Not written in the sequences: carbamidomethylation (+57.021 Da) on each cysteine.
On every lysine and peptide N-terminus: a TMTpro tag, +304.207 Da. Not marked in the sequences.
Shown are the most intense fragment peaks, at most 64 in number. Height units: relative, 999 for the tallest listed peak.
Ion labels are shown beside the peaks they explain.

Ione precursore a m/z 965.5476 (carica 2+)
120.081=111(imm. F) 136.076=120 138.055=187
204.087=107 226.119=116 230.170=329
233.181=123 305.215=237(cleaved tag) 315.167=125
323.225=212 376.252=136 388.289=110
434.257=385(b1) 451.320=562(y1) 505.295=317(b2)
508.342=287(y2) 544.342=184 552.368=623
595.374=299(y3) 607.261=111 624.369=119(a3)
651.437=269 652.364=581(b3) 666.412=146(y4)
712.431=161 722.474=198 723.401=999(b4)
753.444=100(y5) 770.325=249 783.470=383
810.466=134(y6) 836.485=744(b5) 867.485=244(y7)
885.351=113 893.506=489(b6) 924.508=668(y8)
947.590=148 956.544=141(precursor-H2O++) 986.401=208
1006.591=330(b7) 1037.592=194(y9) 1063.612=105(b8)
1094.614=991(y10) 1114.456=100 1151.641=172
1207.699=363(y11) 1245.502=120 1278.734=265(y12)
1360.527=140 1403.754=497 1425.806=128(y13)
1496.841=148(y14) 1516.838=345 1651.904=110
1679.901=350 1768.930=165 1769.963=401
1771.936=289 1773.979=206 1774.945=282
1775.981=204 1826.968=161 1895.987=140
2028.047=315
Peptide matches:
1. EAFAIGLGGGSASGK	very high
PTMs: only the fixed ones; Chemical formula: C73[13C]14H142N18[15N]4O26; Theoretical neutral mass: 1929.0817 Da; Mass error: -0.5 ppm; Share of listed intensity explained: 53%; Backbone bonds with an ion: 14 of 14; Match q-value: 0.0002; Protein: Uridine-cytidine kinase (Uckl1, A0A8I6GA89); Neutral mass: 1929.081 Da; Order not shown by the fragments: none

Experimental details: Organism of origin: Rattus norvegicus. Sample details: material: hippocampus; time: young adult (8 weeks old at start); tmt mix: ethanol gavage and water gavage rats; fraction: 10. Digestion protease: trypsin. Measured on Q Exactive HF.